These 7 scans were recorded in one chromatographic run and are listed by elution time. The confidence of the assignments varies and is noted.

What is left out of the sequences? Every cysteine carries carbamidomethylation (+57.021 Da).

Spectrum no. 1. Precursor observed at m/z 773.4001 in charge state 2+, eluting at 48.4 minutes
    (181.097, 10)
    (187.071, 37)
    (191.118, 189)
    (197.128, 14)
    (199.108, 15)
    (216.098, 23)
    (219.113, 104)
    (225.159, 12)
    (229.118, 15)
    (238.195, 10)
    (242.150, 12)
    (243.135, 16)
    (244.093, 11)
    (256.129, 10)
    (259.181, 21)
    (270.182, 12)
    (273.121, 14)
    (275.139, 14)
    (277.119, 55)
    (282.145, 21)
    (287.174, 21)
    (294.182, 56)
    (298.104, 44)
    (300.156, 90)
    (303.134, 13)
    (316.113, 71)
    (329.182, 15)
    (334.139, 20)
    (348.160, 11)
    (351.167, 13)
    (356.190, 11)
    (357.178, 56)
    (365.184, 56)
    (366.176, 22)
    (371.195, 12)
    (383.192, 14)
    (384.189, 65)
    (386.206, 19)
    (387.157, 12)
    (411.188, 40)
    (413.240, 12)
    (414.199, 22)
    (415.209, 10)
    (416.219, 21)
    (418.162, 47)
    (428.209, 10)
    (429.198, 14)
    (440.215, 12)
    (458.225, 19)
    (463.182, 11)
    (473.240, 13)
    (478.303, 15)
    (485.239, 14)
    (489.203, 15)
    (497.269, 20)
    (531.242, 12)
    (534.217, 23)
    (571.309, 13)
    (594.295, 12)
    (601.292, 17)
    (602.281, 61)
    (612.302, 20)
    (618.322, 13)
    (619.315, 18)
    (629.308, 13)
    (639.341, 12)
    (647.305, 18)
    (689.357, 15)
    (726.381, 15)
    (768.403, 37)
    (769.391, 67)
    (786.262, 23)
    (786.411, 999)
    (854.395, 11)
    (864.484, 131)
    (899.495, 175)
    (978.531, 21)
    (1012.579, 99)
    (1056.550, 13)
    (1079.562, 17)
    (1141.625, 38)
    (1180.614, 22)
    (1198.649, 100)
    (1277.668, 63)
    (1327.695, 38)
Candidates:
#1 AFEGELIPASQIDR (99%)
Chemical formula: C68H108N18O23
Theoretical neutral mass: 1544.7835 Da
Mass error: +1.4 ppm
Observed mass: 1544.786 Da
Marked peaks: internal-EG 187.07 | a_2 191.12 | internal-SQ 216.10 | b_2 219.11 | internal-ID 229.12 | internal-QI 242.15 | internal-EL 243.14 | internal-PAS 256.13 | y_2-NH3 273.12 | internal-FE 277.12 | internal-GEL-H2O 282.15 | internal-EGE-H2O 298.10 | internal-GEL 300.16 | internal-EGE 316.11 | internal-SQI 329.18 | internal-FEG 334.14 | b_3 348.16 | internal-QID 357.18 | internal-PASQ 384.19 | y_3-NH3 386.21 | internal-GELI 413.24 | internal-EGEL 429.20 | internal-FEGE 463.18 | internal-PASQI 497.27 | b_5 534.22 | y_10++ 571.31 | y_5-NH3 601.29 | internal-PASQID 612.30 | y_5 618.32 | a_6 619.32 | b_6 647.31 | y_6 689.36 | y_7-H2O 768.40 | y_7-NH3 769.39 | y_7 786.41 | y_8 899.50 | y_9 1012.58 | y_10 1141.63 | y_11 1198.65 | y_12 1327.70

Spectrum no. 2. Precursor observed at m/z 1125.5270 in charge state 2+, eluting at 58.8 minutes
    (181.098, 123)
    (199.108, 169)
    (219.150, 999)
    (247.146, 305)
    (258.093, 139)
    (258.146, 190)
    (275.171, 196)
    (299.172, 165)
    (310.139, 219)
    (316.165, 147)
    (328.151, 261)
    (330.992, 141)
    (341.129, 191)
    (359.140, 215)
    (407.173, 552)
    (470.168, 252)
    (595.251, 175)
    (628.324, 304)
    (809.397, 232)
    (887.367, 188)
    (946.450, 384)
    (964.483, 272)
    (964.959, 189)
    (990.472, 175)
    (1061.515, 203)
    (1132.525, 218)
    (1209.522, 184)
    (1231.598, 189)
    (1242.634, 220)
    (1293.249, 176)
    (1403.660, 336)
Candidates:
#1 FVCPTELGDVADHYEELQK (90%)
Chemical formula: C99H148N24O34S
Theoretical neutral mass: 2249.0310 Da
Mass error: +3.7 ppm
Observed mass: 2249.039 Da
Marked peaks: internal-PT-H2O 181.10 | internal-PT 199.11 | a_2 219.15 | b_2 247.15 | y_2-NH3 258.15 | y_2 275.17 | internal-PTE-H2O 310.14 | internal-PTE 328.15 | internal-CPT-H2O 341.13 | internal-CPT 359.14 | b_3 407.17 | y_5-H2O 628.32 | y_6 809.40 | y_7 946.45 | y_9 1132.53 | y_10 1231.60 | y_12 1403.66

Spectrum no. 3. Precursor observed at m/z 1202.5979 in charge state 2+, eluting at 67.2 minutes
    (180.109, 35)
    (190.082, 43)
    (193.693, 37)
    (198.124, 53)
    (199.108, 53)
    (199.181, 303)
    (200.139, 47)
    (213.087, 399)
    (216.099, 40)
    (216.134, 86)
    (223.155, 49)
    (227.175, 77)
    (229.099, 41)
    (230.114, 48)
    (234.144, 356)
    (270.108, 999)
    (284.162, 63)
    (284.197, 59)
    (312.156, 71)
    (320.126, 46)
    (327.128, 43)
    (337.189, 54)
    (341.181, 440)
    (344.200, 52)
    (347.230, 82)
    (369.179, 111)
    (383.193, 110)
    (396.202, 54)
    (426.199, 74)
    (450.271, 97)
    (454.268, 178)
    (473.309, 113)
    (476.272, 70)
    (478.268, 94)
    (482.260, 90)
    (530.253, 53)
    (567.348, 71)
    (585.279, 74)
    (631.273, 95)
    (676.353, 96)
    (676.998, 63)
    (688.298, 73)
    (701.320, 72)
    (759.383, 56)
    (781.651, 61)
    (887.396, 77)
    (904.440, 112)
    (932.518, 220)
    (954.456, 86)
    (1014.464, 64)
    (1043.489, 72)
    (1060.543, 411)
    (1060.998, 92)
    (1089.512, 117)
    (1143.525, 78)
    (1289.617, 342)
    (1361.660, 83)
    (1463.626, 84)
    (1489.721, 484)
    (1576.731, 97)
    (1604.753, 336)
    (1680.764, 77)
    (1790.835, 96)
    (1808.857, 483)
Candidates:
#1 LLGPDVGFDSINDRPMAEELSK at M+1 (99%)
Chemical formula: C104H167N27O36S
Theoretical neutral mass: 2402.1788 Da
Observed mass: 2403.181 Da (M+1 peak)
Marked peaks: a_2 199.18 | internal-PD 213.09 | y_2-H2O 216.13 | b_2 227.18 | internal-PM 229.10 | y_2 234.14 | internal-GPD 270.11 | b_3 284.20 | internal-PDV 312.16 | internal-GFD 320.13 | y_3 347.23 | internal-GPDV 369.18 | internal-LGPD 383.19 | y_4 476.27 | b_5-H2O 478.27 | internal-PDVGFD 631.27 | y_6 676.35 | y_8 904.44 | y_17++ 954.46 | y_9 1060.54 | y_11 1289.62 | y_13 1489.72 | y_14 1604.75 | y_16-H2O 1790.84 | y_16 1808.86

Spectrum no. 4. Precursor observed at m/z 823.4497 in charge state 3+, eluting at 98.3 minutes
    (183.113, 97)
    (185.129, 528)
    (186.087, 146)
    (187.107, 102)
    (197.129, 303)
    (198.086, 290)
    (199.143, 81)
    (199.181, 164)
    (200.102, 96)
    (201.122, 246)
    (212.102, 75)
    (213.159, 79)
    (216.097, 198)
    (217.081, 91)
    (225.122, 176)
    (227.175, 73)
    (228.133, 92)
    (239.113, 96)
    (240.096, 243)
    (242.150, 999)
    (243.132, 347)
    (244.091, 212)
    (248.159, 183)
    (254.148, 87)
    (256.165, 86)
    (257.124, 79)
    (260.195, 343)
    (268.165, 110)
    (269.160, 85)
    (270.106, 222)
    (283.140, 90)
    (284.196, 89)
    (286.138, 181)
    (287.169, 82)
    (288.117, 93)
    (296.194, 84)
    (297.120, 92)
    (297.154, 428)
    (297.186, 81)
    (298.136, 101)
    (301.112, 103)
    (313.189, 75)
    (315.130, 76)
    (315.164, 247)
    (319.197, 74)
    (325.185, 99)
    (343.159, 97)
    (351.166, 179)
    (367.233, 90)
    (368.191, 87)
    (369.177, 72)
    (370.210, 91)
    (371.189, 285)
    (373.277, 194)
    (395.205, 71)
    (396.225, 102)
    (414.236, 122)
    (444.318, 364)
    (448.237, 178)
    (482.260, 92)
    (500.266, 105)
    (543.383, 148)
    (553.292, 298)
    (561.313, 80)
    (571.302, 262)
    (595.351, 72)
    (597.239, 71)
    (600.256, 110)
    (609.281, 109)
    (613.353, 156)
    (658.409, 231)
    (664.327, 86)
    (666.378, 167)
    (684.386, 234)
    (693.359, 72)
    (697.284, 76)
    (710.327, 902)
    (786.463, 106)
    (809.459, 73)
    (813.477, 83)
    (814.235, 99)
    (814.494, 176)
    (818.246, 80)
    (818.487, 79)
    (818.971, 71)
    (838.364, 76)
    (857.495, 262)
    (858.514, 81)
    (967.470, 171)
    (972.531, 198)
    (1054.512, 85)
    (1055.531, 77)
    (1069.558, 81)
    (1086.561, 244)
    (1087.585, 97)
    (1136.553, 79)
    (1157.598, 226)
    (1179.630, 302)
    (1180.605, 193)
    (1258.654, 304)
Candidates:
#1 ALADTVLLQAN[Deamidated]VTANDAQDVALLK (50%)
#2 ALADTVLLQANVTANDAQDVALLK at M+1 (30%)
#3 ALADTVLLQ[Deamidated]ANVTANDAQDVALLK (10%)
The extra dalton could be deamidation or an isotope peak.
Observed mass: 2467.327 Da
Marked peaks, taking the likeliest candidate: b_2 185.13 | b_3 256.17 | y_2 260.20 | internal-ADT-H2O 270.11 | internal-VAL 284.20 | internal-AN[Deamidated]V 286.14 | internal-ADT 288.12 | internal-AND 301.11 | internal-QAN[Deamidated] 315.13 | internal-QDV 343.16 | b_4 371.19 | y_3 373.28 | y_4 444.32 | y_5 543.38 | b_6-H2O 553.29 | b_6 571.30 | y_6 658.41 | b_7-H2O 666.38 | b_7 684.39 | y_7 786.46 | y_8 857.50 | y_9 972.53 | y_10-NH3 1069.56 | y_10 1086.56 | y_11 1157.60 | y_12 1258.65

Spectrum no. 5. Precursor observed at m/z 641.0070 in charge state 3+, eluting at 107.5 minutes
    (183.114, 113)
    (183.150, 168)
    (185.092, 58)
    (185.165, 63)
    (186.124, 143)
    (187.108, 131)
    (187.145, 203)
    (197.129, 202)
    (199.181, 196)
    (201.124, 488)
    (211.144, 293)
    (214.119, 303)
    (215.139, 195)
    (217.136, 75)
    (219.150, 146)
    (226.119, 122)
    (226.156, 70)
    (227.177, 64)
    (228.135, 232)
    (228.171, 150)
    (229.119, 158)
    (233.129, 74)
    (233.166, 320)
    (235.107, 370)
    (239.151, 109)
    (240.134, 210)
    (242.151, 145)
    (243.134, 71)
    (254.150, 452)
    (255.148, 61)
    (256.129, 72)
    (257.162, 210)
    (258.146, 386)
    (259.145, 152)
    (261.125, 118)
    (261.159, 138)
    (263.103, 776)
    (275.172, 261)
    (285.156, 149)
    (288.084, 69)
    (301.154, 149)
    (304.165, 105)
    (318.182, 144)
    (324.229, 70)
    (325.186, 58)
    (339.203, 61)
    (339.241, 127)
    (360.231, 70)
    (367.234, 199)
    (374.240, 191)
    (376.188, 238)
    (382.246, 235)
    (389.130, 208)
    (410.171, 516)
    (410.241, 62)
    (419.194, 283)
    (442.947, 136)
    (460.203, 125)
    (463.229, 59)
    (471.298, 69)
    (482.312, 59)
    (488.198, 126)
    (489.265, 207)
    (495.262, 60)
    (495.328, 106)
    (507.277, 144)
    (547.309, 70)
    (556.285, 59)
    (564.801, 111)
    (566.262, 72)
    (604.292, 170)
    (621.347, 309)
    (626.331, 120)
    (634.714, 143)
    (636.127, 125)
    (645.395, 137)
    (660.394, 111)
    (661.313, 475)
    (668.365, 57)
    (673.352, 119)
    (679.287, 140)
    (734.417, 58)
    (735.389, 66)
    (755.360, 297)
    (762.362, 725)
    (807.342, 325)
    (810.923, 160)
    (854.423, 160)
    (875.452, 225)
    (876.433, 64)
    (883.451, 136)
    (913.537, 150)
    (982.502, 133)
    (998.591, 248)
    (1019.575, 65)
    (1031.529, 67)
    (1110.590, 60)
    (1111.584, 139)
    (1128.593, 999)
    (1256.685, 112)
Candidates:
#1 [Carbamyl]-IFDFVKPGVITGDDVQK (85%)
Chemical formula: C88H137N21O27
Theoretical neutral mass: 1919.9993 Da
Mass error: -0.1 ppm
Observed mass: 1919.999 Da
Marked peaks: internal-PGV 254.15 | y_2-H2O 257.16 | y_2-NH3 258.15 | y_2 275.17 | internal-GDD 288.08 | b_2 304.17 | internal-PGVI 367.23 | y_3 374.24 | internal-VKPG 382.25 | internal-TGDD 389.13 | internal-FDF 410.17 | b_3 419.19 | y_4 489.27 | y_10-H2O++ 507.28 | y_11-NH3++ 556.29 | y_11++ 564.80 | b_4 566.26 | y_5 604.29 | y_6 661.31 | y_7 762.36 | y_8 875.45 | y_10 1031.53 | y_11-H2O 1110.59 | y_11-NH3 1111.58 | y_11 1128.59 | y_12 1256.69

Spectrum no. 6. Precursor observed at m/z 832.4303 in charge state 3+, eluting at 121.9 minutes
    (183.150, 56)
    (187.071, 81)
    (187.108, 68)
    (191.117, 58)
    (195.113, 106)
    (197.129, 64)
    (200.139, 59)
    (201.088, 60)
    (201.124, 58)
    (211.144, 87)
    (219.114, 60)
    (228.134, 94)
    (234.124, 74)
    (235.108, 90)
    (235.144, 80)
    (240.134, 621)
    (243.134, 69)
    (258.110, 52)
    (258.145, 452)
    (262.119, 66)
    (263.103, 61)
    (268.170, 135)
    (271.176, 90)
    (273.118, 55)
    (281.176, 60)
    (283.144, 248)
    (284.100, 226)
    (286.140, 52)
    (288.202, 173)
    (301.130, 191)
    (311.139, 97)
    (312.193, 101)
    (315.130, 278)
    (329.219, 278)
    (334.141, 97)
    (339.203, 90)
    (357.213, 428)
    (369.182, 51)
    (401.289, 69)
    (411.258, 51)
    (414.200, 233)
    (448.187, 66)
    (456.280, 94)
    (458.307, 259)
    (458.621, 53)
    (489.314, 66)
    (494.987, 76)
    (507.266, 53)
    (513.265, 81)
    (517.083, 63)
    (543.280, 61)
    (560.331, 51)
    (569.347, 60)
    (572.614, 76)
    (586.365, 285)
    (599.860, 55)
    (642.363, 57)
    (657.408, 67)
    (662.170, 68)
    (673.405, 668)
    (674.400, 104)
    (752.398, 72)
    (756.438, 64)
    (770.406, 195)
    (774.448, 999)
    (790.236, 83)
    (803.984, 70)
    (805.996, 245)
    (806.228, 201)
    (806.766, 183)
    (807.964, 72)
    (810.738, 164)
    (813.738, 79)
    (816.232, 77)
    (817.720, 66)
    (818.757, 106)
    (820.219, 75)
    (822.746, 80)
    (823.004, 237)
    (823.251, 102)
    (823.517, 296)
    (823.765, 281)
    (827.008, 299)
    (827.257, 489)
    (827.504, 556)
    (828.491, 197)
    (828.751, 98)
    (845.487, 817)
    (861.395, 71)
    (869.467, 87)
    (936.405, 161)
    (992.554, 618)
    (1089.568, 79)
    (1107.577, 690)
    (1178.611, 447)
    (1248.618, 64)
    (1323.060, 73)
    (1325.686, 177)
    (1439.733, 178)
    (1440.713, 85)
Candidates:
#1 VSAVVGEQVWNFADFATSQGILR at M+1 (98%)
Chemical formula: C113H172N30O34
Theoretical neutral mass: 2493.2652 Da
Observed mass: 2494.269 Da (M+1 peak)
Marked peaks: internal-GE 187.07 | b_2 187.11 | internal-FA-CO 191.12 | internal-QV-CO 200.14 | internal-FA 219.11 | internal-QV 228.13 | internal-NF-CO 234.12 | internal-DF-CO 235.11 | b_3-H2O 240.13 | internal-EQ 258.11 | b_3 258.15 | internal-NF 262.12 | internal-DF 263.10 | y_2-NH3 271.18 | internal-SQG 273.12 | internal-VGE 286.14 | y_2 288.20 | internal-WN 301.13 | internal-GEQ 315.13 | a_4 329.22 | internal-FAD 334.14 | b_4-H2O 339.20 | b_4 357.21 | y_3 401.29 | internal-VGEQ 414.20 | b_5 456.28 | y_4 458.31 | y_5-NH3 569.35 | y_5 586.37 | y_6 673.41 | b_8-H2O 752.40 | y_7-H2O 756.44 | b_8 770.41 | y_7 774.45 | y_8 845.49 | b_9 869.47 | y_9 992.55 | y_10-H2O 1089.57 | y_10 1107.58 | y_11 1178.61 | y_12 1325.69 | y_13 1439.73

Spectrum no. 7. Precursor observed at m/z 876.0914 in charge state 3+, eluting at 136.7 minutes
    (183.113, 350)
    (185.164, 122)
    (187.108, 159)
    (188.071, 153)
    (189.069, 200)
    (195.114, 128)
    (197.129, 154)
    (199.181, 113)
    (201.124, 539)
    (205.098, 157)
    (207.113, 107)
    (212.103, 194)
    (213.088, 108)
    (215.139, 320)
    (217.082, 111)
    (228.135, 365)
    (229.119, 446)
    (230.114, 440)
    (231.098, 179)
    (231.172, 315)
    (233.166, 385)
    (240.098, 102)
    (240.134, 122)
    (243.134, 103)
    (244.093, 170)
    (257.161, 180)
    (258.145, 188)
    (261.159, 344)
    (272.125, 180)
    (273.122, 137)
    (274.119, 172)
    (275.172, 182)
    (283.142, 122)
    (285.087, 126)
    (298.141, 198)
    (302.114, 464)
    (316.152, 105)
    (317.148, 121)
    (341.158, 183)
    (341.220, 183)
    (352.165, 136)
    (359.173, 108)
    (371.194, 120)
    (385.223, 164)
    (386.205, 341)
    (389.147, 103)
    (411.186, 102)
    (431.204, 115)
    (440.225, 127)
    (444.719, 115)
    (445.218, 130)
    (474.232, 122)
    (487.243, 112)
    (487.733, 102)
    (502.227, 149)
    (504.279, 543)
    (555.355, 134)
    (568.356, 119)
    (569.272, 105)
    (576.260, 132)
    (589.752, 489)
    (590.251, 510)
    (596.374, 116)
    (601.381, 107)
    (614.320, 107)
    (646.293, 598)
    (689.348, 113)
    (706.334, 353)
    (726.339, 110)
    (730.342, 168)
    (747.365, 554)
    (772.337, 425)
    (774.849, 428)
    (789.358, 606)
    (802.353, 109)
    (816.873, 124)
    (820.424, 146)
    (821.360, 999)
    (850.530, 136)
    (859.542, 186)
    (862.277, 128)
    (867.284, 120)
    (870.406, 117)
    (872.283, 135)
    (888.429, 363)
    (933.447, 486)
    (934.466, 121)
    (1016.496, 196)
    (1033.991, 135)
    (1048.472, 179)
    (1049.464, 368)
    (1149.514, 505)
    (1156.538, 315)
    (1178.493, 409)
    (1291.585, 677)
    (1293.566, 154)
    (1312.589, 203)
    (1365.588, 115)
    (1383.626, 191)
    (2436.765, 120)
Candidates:
#1 MGMELNLVQLIAYTDWNETQQK at M+1 (85%)
#2 MGMELNLVQ[Deamidated]LIAYTDWNETQQK (5%)
The extra dalton could be deamidation or an isotope peak.
Chemical formula: C115H181N29O37S2
Theoretical neutral mass: 2624.2615 Da
Observed mass: 2625.252 Da (M+1 peak)
Marked peaks, taking the likeliest candidate: b_2 189.07 | y_2-H2O 257.16 | y_2-NH3 258.15 | y_2 275.17 | internal-LNL 341.22 | y_3-H2O 385.22 | y_3-NH3 386.21 | y_4-NH3 487.24 | y_4 504.28 | y_6-NH3 730.34 | y_6 747.37 | b_7-NH3 772.34 | b_7 789.36 | b_8-H2O 870.41 | b_8 888.43 | y_7 933.45 | b_9 1016.50 | y_8 1048.47 | y_9 1149.51 | y_10 1312.59 | y_11-H2O 1365.59 | y_11 1383.63

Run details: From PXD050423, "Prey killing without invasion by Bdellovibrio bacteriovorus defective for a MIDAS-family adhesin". Proteomics of empty E. coli prey bdelloplasts left after predation by a Bdellovibrio bacteriovorus mutant lacking the MIDAS adhesin gene bd0875. The aim was to show that predator proteins secreted during failed invasion remain in the dead prey. A single enriched sample was analysed. Recorded for this sample: organism: Escherichia coli prey with Bdellovibrio bacteriovorus predator; strain: B. bacteriovorus HD100 Δbd0875 on E. coli S17-1; material: empty bdelloplasts enriched by Percoll gradient; genotype: predator deletion of bd0875 (MIDAS adhesin). Protease: trypsin. Instrument and fragmentation method: Q Exactive, HCD.